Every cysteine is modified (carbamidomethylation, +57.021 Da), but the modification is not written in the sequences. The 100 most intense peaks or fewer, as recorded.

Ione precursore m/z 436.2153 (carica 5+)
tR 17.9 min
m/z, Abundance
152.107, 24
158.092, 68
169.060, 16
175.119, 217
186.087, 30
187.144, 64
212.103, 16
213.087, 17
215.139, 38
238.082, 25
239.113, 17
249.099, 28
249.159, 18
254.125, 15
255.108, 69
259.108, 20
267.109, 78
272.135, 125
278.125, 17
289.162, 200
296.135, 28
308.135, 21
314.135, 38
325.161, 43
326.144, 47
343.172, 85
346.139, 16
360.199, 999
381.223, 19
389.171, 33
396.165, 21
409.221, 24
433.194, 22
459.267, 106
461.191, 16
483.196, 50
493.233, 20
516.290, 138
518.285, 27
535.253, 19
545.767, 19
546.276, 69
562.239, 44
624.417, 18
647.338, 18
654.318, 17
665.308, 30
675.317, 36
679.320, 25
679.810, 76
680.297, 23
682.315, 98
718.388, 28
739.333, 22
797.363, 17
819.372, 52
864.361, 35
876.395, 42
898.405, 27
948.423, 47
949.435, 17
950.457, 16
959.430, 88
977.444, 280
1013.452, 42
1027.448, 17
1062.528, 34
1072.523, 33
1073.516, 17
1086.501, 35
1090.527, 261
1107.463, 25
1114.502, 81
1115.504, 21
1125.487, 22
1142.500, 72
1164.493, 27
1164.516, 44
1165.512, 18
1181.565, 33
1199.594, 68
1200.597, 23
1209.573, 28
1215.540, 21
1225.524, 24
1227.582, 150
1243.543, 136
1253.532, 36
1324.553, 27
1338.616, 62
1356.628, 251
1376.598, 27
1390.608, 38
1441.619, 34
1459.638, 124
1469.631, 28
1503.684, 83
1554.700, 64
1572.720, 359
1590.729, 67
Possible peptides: {"LTGHHETSNIHEFSAGVANR": "almost certain, 99%"}
Modified residues: none
Formula: C92H141N31O31
Neutral mass: 2176.040 Da
Residues whose order the peaks leave open: L1-T2, G3-H4, T7-N9
Labelled peaks:
175.119  y1
289.162  y2
360.199  y3
459.267  y4
516.290  y5
215.139  b2
409.221  b4
546.276  b5
675.317  b6
977.444  b9
1090.527  b10
545.767  b10++
1227.582  b11
1356.628  b12
1503.684  b13
1590.729  b14
158.092  y1-NH3
272.135  y2-NH3
343.172  y3-NH3
959.430  b9-H2O
1072.523  b10-H2O
1209.573  b11-H2O
1338.616  b12-H2O
1572.720  b14-H2O
187.144  a2
381.223  a4
518.285  a5
1062.528  a10
1199.594  a11
186.087  int. AN
239.113  int. HE-CO
249.099  int. HE-H2O
267.109  int. HE
278.125  int. TGH-H2O
296.135  int. TGH
433.194  int. TGHH
461.191  int. GHHE
1200.597  a11 13C

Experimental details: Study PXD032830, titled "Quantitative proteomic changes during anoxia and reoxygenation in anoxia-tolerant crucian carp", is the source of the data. Conditions of this sample: organism: Carassius carassius. Digested with trypsin. Spectrometer: Q Exactive.